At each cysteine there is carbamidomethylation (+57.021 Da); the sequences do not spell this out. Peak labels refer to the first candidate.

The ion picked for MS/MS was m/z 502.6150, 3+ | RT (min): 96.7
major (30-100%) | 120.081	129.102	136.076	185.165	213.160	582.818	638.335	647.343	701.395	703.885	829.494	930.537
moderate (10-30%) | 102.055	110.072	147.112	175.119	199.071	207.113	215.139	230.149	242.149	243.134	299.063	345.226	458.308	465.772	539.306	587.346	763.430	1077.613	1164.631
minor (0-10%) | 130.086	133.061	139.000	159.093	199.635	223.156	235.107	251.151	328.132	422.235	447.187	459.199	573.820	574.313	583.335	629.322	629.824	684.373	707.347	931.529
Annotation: 175.119 is y1 +R, 345.226 is y3 +GI, 458.308 is y4 +L, 587.346 is y5 +E, 701.395 is y6 +N, 829.494 is y7 +K, 930.537 is y8 +T, 465.772 is y8++, 1077.613 is y9 +F, 539.306 is y9++, 1164.631 is y10 +S, 582.818 is y10++, 647.343 is y11++ +E, 703.885 is y12++ +L, 213.160 is b2 +VL, 684.373 is y6-NH3, 573.820 is y10-H2O++, 574.313 is y10-NH3++, 638.335 is y11-H2O++, 185.165 is a2, 207.113 is SF-CO internal, 215.139 is LE-CO internal, 230.149 is TK internal, 235.107 is SF internal, 243.134 is LE internal, 102.055 is E immonium, 120.081 is F immonium
What it could be:
#1 VLESFTKNELGIR	0.99
Modified residues: none
Calculated monoisotopic mass: 1504.8249 Da
Backbone bonds with an ion: 11 of 12
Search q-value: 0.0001
From protein: MIOREX complex component 9 (MRX9, Q07349)
Taxon: Saccharomyces cerevisiae

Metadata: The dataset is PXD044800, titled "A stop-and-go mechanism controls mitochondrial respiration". Source species: Saccharomyces cerevisiae. The sample: material: mitochondria. Cleavage enzyme: trypsin. Mass spectrometer used: Orbitrap Exploris 480.